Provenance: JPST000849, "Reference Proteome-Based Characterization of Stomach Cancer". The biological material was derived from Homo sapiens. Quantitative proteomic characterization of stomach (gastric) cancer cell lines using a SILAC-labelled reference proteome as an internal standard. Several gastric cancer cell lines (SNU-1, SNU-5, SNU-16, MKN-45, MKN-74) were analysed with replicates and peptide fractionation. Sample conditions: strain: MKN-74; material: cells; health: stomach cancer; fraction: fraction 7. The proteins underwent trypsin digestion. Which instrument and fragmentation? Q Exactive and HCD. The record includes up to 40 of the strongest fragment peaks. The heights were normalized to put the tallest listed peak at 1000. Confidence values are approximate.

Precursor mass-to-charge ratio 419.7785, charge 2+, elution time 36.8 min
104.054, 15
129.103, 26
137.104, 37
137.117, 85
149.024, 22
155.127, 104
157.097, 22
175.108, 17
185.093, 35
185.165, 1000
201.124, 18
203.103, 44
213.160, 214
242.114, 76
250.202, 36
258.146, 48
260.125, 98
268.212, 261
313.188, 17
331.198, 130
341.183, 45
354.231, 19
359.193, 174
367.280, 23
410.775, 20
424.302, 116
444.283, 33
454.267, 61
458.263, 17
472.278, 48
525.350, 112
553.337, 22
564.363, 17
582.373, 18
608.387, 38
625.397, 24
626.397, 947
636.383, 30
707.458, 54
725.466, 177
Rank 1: LVTTGVLK[Label:13C(6)15N(2)] (99%)
Mods: a heavy SILAC label on K8
Elemental formula: C32[13C]6H71N7[15N]2O11
Monoisotopic mass: 837.5415 Da
Mass error: +1.1 ppm
Matched intensity: 91%
Bonds covered: 7 of 7
Protein match: Histone H1.0 (H1-0, P07305)
Position in protein: 75-82
Taxon: Homo sapiens
Neutral mass: 837.542 Da
Stretches of unproven order: none
Fragment annotation:
185.165 → a2
626.397 → y6
268.212 → y2
213.160 → b2
725.466 → y7
359.193 → VTTG internal
424.302 → y4
525.350 → y5
155.127 → y1
260.125 → TTG internal
137.117 → y1-H2O
242.114 → TTG-H2O internal
454.267 → b5-H2O
707.458 → y7-H2O
258.146 → TGV internal
472.278 → b5
203.103 → TT internal
608.387 → y6-H2O
250.202 → y2-H2O
185.093 → TT-H2O internal
444.283 → a5
129.103 → GV-CO internal
367.280 → y3
157.097 → GV internal
553.337 → b6-H2O
410.775 → p-H2O++
354.231 → y7-H2O++
201.124 → VT internal
175.108 → TT-CO internal